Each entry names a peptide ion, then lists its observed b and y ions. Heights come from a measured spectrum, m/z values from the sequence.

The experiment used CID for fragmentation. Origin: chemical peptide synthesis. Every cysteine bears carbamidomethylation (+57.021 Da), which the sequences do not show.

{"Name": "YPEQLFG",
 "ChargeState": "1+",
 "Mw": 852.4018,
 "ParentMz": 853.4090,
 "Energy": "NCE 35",
 "ms2": {"261.123": [2.00, "b2"],"390.166": [7.00, "b3"],"464.250": [6.00, "y4"],"518.225": [25.00, "b4"],"593.293": [2.00, "y5"],"631.309": [93.02, "b5"],"690.346": [13.00, "y6"],"778.377": [100.00, "b6"]}}

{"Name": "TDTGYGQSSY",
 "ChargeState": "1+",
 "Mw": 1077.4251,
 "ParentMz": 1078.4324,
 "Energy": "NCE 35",
 "ms2": {"356.145": [5.00, "y3"],"484.204": [10.00, "y4"],"538.214": [14.00, "b5"],"541.225": [29.00, "y5"],"595.236": [7.00, "b6"],"704.289": [25.00, "y6"],"723.294": [73.00, "b7"],"761.310": [36.01, "y7"],"810.326": [66.02, "b8"],"862.358": [100.00, "y8"],"897.358": [64.99, "b9"],"977.385": [2.00, "y9"]}}

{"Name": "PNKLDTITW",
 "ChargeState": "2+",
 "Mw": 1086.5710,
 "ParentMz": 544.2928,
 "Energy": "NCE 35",
 "ms2": {"205.097": [48.00, "y1"],"212.103": [6.00, "b2"],"227.145": [1.00, "b4++"],"306.145": [100.00, "y2"],"335.182": [2.00, "b6++"],"340.198": [20.00, "b3"],"391.724": [2.00, "b7++"],"419.229": [17.00, "y3"],"438.745": [1.00, "y7++"],"442.248": [29.00, "b8++"],"453.282": [15.00, "b4"],"520.277": [18.01, "y4"],"568.309": [37.01, "b5"],"635.304": [4.00, "y5"],"669.357": [16.00, "b6"],"748.388": [7.00, "y6"],"782.441": [89.01, "b7"],"876.483": [10.00, "y7"],"883.488": [73.00, "b8"],"990.525": [7.00, "y8"]}}

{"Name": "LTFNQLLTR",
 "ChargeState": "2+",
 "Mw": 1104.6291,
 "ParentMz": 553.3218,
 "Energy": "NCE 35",
 "ms2": {"175.119": [6.00, "y1"],"215.139": [20.00, "b2"],"276.167": [37.01, "y2"],"372.722": [1.00, "y6++"],"389.251": [37.01, "y3"],"446.256": [64.99, "y7++"],"476.250": [7.00, "b4"],"496.780": [24.00, "y8++"],"502.335": [32.01, "y4"],"604.309": [10.00, "b5"],"630.393": [20.00, "y5"],"717.393": [10.00, "b6"],"744.436": [38.99, "y6"],"830.477": [10.00, "b7"],"891.505": [100.00, "y7"],"931.525": [3.00, "b8"],"992.552": [9.00, "y8"]}}

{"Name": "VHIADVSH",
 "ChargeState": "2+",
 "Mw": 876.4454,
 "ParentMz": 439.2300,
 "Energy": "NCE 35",
 "ms2": {"156.077": [45.00, "y1"],"237.135": [60.01, "b2"],"243.109": [4.00, "y2"],"318.179": [2.00, "b6++"],"342.177": [11.00, "y3"],"350.219": [18.01, "b3"],"389.696": [30.00, "y7++"],"421.256": [100.00, "b4"],"457.204": [8.00, "y4"],"528.241": [26.00, "y5"],"536.283": [7.00, "b5"],"635.351": [1.00, "b6"],"641.325": [75.00, "y6"],"722.383": [7.00, "b7"]}}

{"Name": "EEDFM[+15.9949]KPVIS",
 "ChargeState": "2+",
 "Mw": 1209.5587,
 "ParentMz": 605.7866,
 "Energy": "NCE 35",
 "ms2": {"219.134": [19.15, "y2"],"259.092": [10.64, "b2"],"318.202": [6.38, "y3"],"345.696": [2.13, "y6++"],"374.119": [10.64, "b3"],"398.663": [4.25, "b6++"],"415.255": [29.79, "y4"],"419.231": [8.51, "y7++"],"447.189": [4.25, "b7++"],"476.744": [21.28, "y8++"],"496.723": [10.64, "b8++"],"521.188": [42.55, "b4"],"541.265": [31.91, "y9++"],"543.350": [70.21, "y5"],"553.265": [100.00, "b9++"],"668.223": [57.47, "b5"],"690.385": [46.80, "y6"],"796.318": [17.02, "b6"],"837.454": [19.15, "y7"],"952.481": [25.54, "y8"],"992.439": [31.91, "b8"],"1105.523": [6.38, "b9"]}}

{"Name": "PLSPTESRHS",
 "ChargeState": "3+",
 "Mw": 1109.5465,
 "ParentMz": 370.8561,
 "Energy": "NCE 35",
 "ms2": {"211.144": [18.01, "b2"],"243.109": [23.00, "y2"],"298.176": [9.00, "b3"],"308.146": [8.00, "y5++"],"358.670": [24.00, "y6++"],"399.210": [2.00, "y3"],"407.196": [34.01, "y7++"],"434.730": [3.00, "b8++"],"450.712": [100.00, "y8++"],"486.242": [11.00, "y4"],"496.277": [1.00, "b5"],"503.259": [11.00, "b9++"],"507.254": [30.00, "y9++"],"615.284": [8.00, "y5"],"625.319": [6.00, "b6"]}}